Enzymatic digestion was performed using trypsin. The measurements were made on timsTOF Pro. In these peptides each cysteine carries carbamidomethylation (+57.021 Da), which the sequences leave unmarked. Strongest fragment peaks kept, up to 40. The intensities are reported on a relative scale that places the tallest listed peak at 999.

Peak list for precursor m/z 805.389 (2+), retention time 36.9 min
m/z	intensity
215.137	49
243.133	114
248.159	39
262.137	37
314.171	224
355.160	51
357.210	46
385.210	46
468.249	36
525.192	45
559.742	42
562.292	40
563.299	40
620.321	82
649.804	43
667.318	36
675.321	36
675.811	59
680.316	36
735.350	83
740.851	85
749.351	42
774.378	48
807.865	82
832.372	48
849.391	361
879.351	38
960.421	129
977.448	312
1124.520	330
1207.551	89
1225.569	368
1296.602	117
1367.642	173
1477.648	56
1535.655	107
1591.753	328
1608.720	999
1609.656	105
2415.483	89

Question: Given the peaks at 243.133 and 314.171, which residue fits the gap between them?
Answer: Delta = 71.038; match: alanine (A) (residue mass 71.037).

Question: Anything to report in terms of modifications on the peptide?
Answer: Modifications to report: none.

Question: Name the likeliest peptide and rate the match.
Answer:
1. IEAATFQNDGTDVTK	99%

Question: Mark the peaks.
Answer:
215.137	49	a2
243.133	114	b2
248.159	39	y2
262.137	37	n/a
314.171	224	b3
355.160	51	n/a
357.210	46	a4
385.210	46	b4
468.249	36	b5-H2O
525.192	45	n/a
559.742	42	n/a
562.292	40	n/a
563.299	40	y5
620.321	82	y6
649.804	43	n/a
667.318	36	n/a
675.321	36	y13-H2O++
675.811	59	y13-NH3++
680.316	36	n/a
735.350	83	y7
740.851	85	n/a
749.351	42	n/a
774.378	48	n/a
807.865	82	n/a
832.372	48	y8-NH3
849.391	361	y8
879.351	38	n/a
960.421	129	y9-NH3
977.448	312	y9
1124.520	330	y10
1207.551	89	y11-H2O
1225.569	368	y11
1296.602	117	y12
1367.642	173	y13
1477.648	56	n/a
1535.655	107	n/a
1591.753	328	n/a
1608.720	999	n/a
1609.656	105	n/a
2415.483	89	n/a

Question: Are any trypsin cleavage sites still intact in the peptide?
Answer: It has none.

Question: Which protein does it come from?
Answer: VWFA domain-containing protein (A0A8K9UN77, Oncorhynchus mykiss), residues 754 to 768; the same sequence is also encoded elsewhere (other genes: 2).